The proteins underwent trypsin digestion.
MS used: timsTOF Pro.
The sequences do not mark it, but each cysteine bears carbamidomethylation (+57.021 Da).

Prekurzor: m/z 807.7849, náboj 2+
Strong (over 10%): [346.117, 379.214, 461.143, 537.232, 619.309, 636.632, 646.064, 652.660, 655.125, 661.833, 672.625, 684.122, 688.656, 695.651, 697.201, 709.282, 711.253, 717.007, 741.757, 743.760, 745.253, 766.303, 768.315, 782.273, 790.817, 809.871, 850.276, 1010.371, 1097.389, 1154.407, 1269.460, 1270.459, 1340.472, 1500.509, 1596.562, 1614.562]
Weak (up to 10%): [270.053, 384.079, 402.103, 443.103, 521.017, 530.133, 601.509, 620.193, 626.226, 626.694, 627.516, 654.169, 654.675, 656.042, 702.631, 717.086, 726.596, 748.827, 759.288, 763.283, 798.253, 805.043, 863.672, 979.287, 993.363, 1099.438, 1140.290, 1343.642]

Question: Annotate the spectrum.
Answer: 537.23 y(4); 709.28 y(6); 766.30 y(7); 1010.37 y(9); 1097.39 y(10); 1154.41 y(11); 1269.46 y(12); 1340.47 y(13); 1500.51 y(14); 346.12 b(3); 461.14 b(4); 993.36 y(9)-17; 626.23 y(12)-18(2+); 741.76 y(14)-18(2+); 1614.56 precursor; 1270.46 y(12) iso1

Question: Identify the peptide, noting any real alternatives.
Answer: NCADGSDEGGDCETK
Probability: 0.99